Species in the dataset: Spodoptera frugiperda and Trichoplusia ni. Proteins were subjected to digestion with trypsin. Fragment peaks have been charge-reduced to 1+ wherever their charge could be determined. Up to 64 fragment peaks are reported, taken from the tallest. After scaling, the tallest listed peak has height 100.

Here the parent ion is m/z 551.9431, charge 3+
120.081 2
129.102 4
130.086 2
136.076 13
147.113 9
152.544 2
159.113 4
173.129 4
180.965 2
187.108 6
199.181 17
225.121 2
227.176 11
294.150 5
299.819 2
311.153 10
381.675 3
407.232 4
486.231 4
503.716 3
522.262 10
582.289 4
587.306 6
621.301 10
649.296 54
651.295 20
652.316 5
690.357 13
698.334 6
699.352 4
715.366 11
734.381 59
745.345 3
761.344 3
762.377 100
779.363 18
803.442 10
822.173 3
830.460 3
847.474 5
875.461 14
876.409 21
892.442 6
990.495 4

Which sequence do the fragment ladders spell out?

Converting the precursor at m/z 551.9431 (3+) to neutral mass gives 1652.807 Da.

y ladder (C-terminus first), start = water + proton (19.018):
y1 147.113: +128.095 = K
y2 294.150: +147.037 = M(+15.99)
y3 407.232: +113.082 = L/I
y4 522.262: +115.030 = D
y5 651.295: +129.033 = E
y6 779.363: +128.068 = Q
y7 892.442: +113.079 = L/I
From the last y ion up to MH+: 761.37 = a stretch that the mass alone does not identify

Stepping through the b ions from the N-terminus, beginning from a proton (1.007):
b 486.231: +485.224 = a stretch that the mass alone does not identify
b 649.296: +163.065 = Y
b 762.377: +113.081 = L/I
b 875.461: +113.084 = L/I

Putting the steps together: {485.224}YLLQEDLM[Oxidation]K. This is not a full sequence. L = Leu or Ile.

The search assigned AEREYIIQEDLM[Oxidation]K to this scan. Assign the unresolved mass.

Gap 485.224 -> AERE (485.223)
Its calculated mass is 1652.808 Da, and the precursor gives 1652.807.

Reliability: 99%
Fragment annotation:
- y1, 147.113
- y2, 294.150
- y3, 407.232
- y4, 522.262
- y5, 651.295
- y6, 779.363
- y7, 892.442
- b4, 486.231
- b5, 649.296
- b6, 762.377
- b7, 875.461
- y1-H2O, 129.102
- y1-NH3, 130.086
- y5-CH4SO, 587.306
- y6-CH4SO, 715.366
- y6-H2O, 761.344
- y6-NH3(2+), 381.675
- b6-NH3, 745.345
- a5, 621.301
- a6, 734.381
- int II-CO, 199.181
- int II, 227.176
- immonium Y, 136.076